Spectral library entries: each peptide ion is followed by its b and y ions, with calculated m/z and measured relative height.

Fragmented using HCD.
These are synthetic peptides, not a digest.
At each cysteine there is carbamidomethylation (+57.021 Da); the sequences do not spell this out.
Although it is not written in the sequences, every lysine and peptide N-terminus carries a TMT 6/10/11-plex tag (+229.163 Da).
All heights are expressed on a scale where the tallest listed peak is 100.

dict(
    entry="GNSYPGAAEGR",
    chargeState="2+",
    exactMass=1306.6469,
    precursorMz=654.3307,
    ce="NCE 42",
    mass_to_charge=np.array([175.119, 232.140, 287.192, 361.183, 401.235, 432.220, 488.267, 503.257, 560.279, 651.330, 657.331, 748.383, 805.404, 820.395, 876.441, 907.427, 947.478, 1021.470, 1076.521]),
    height=np.array([54, 100, 23, 7, 30, 6, 81, 7, 6, 96, 61, 3, 31, 10, 30, 13, 16, 9, 7]),
    assignment=["y1", "y2", "b1", "y3", "b2", "y4", "b3", "y5", "y6", "b4", "y7", "b5", "b6", "y8", "b7", "y9", "b8", "y10", "b9"]
)

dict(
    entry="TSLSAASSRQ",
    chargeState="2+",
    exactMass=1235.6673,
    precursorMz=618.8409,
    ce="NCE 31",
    mass_to_charge=np.array([147.076, 303.178, 331.218, 390.210, 418.250, 477.242, 531.334, 545.806, 548.279, 689.403, 706.348, 760.440, 819.432, 847.472, 906.464, 934.504]),
    height=np.array([23, 4, 31, 2, 21, 6, 23, 100, 11, 41, 36, 53, 20, 28, 50, 17]),
    assignment=["y1", "y2", "b1", "y3", "b2", "y4", "b3", "b9(2+)", "y5", "b5", "y7", "b6", "y8", "b7", "y9", "b8"]
)

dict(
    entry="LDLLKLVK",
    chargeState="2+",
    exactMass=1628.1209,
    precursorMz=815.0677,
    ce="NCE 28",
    mass_to_charge=np.array([343.254, 376.276, 458.281, 475.344, 571.365, 577.899, 586.431, 588.428, 627.433, 643.944, 684.449, 945.686, 1041.707, 1058.770, 1154.791, 1171.854, 1253.860, 1286.881]),
    height=np.array([17, 53, 38, 18, 9, 7, 100, 14, 36, 11, 21, 15, 11, 6, 10, 17, 16, 7]),
    assignment=["b1", "y1", "b2", "y2", "b3", "b6(2+)", "y6(2+)", "y3", "b7(2+)", "y7(2+)", "b4", "y4", "b5", "y5", "b6", "y6", "b7", "y7"]
)

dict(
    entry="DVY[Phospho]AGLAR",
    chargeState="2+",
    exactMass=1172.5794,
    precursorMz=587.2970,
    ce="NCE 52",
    mass_to_charge=np.array([175.119, 246.156, 345.197, 359.240, 444.266, 487.299, 687.295, 730.328, 758.332, 815.354]),
    height=np.array([100, 17, 80, 3, 39, 4, 20, 6, 6, 4]),
    assignment=["y1", "y2", "b1", "y3", "b2", "y5", "b3", "y6", "b4", "b5"]
)

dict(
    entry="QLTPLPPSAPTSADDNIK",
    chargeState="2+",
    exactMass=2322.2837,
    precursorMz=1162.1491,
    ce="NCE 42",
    mass_to_charge=np.array([358.229, 376.276, 471.313, 489.360, 572.361, 595.317, 603.403, 669.413, 718.430, 771.404, 782.497, 833.457, 904.494, 991.526, 1092.573, 1189.626, 1260.663, 1347.695, 1444.748, 1541.801]),
    height=np.array([100, 36, 56, 10, 58, 1, 28, 4, 12, 3, 14, 6, 4, 5, 3, 8, 2, 2, 2, 3]),
    assignment=["b1", "y1", "b2", "y2", "b3", "y9(2+)", "y3", "b4", "y4", "y13(2+)", "b5", "y5", "y6", "y7", "y8", "y9", "y10", "y11", "y12", "y13"]
)

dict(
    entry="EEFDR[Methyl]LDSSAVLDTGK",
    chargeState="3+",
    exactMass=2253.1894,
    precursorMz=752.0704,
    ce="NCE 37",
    mass_to_charge=np.array([359.213, 376.276, 433.297, 460.737, 488.255, 517.279, 534.345, 574.793, 618.309, 635.324, 649.372, 661.825, 697.344, 746.878, 750.351, 752.930, 762.456, 803.420, 810.444, 860.933, 883.978, 911.457, 932.561, 939.968, 948.499, 1019.593, 1033.552, 1106.625, 1148.578, 1221.652, 1334.736, 1393.680, 1492.748, 1720.859]),
    height=np.array([11, 13, 32, 8, 11, 3, 75, 100, 4, 9, 59, 11, 38, 43, 33, 27, 50, 16, 3, 54, 6, 5, 6, 4, 9, 6, 4, 20, 4, 3, 3, 4, 5, 2]),
    assignment=["b1", "y1", "y2", "b5(2+)", "b2", "b6(2+)", "y3", "b7(2+)", "b8(2+)", "b3", "y4", "b9(2+)", "b10(2+)", "b11(2+)", "b4", "y12(2+)", "y5", "b12(2+)", "y13(2+)", "b13(2+)", "y14(2+)", "b14(2+)", "y7", "b15(2+)", "y15(2+)", "y8", "b6", "y9", "b7", "y10", "y11", "b10", "b11", "b13"]
)

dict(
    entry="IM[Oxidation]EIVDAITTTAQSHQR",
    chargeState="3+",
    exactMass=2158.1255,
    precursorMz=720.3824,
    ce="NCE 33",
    mass_to_charge=np.array([175.119, 303.178, 343.254, 414.210, 440.236, 464.733, 490.290, 515.257, 527.268, 571.799, 607.318, 619.332, 655.327, 726.364, 732.416, 827.412, 831.485, 928.460, 946.512, 1017.549, 1029.507, 1130.633, 1142.591, 1328.655]),
    height=np.array([33, 12, 22, 10, 12, 12, 7, 25, 26, 6, 19, 26, 32, 51, 54, 57, 24, 67, 50, 89, 100, 29, 18, 10]),
    assignment=["y1", "y2", "b1", "y7(2+)", "y3", "y8(2+)", "b2", "y9(2+)", "y4", "y10(2+)", "y11(2+)", "b3", "y5", "y6", "b4", "y7", "b5", "y8", "b6", "b7", "y9", "b8", "y10", "y12"]
)

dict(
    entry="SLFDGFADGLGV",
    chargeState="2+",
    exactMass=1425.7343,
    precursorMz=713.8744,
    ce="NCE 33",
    mass_to_charge=np.array([118.086, 175.108, 288.192, 317.202, 345.213, 430.286, 460.240, 531.277, 577.355, 692.382, 749.403, 896.472, 967.509, 1082.536, 1139.557, 1252.641, 1309.663]),
    height=np.array([4, 19, 6, 3, 2, 13, 3, 2, 19, 32, 96, 64, 24, 27, 100, 5, 3]),
    assignment=["y1", "y2", "y3", "b1", "y4", "b2", "y5", "y6", "b3", "b4", "b5", "b6", "b7", "b8", "b9", "b10", "b11"]
)

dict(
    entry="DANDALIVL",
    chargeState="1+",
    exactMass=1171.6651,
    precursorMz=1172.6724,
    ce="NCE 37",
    mass_to_charge=np.array([231.170, 345.197, 416.234, 530.277, 645.304, 716.341, 829.425, 942.509, 1041.578]),
    height=np.array([2, 19, 8, 24, 100, 68, 49, 12, 2]),
    assignment=["y2", "b1", "b2", "b3", "b4", "b5", "b6", "b7", "b8"]
)

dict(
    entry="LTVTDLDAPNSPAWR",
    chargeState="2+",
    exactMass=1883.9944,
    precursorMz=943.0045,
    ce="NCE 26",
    mass_to_charge=np.array([175.119, 343.254, 361.198, 444.302, 529.288, 543.370, 616.320, 644.418, 759.445, 827.416, 872.529, 898.453, 987.556, 1013.480, 1058.593, 1126.564, 1241.591, 1342.639, 1356.721, 1441.707, 1524.811, 1542.755, 1710.890]),
    height=np.array([10, 25, 1, 13, 7, 17, 3, 8, 39, 16, 7, 100, 88, 7, 17, 24, 5, 12, 5, 5, 2, 12, 2]),
    assignment=["y1", "b1", "y2", "b2", "y4", "b3", "y5", "b4", "b5", "y7", "b6", "y8", "b7", "y9", "b8", "y10", "y11", "y12", "b11", "y13", "b13", "y14", "b14"]
)

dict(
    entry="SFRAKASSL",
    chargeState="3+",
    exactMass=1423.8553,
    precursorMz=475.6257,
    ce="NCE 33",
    mass_to_charge=np.array([132.102, 219.134, 306.166, 310.690, 317.202, 403.253, 464.271, 481.303, 554.837, 734.461, 805.498]),
    height=np.array([62, 100, 24, 76, 30, 49, 51, 41, 41, 16, 30]),
    assignment=["y1", "y2", "y3", "b3(2+)", "b1", "y6(2+)", "b2", "y7(2+)", "y8(2+)", "y5", "y6"]
)

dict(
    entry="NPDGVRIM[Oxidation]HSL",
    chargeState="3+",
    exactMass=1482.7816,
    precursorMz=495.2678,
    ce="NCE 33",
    mass_to_charge=np.array([110.071, 132.102, 219.134, 344.213, 356.193, 434.746, 436.245, 441.266, 464.755, 491.288, 556.293, 564.805, 570.795, 613.314, 633.335, 676.851]),
    height=np.array([61, 21, 66, 30, 10, 17, 43, 2, 32, 18, 100, 79, 5, 12, 71, 10]),
    assignment=["imm(H)", "y1", "y2", "b1", "y3", "b6(2+)", "y7(2+)", "b2", "y8(2+)", "b7(2+)", "b3", "b8(2+)", "y10(2+)", "b4", "b9(2+)", "b10(2+)"]
)

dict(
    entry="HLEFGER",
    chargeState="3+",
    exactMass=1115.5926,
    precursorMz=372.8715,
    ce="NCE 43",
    mass_to_charge=np.array([175.119, 184.118, 304.162, 361.183, 367.229, 480.313, 508.251, 609.356, 637.294]),
    height=np.array([71, 31, 4, 24, 100, 7, 16, 2, 5]),
    assignment=["y1", "b1(2+)", "y2", "y3", "b1", "b2", "y4", "b3", "y5"]
)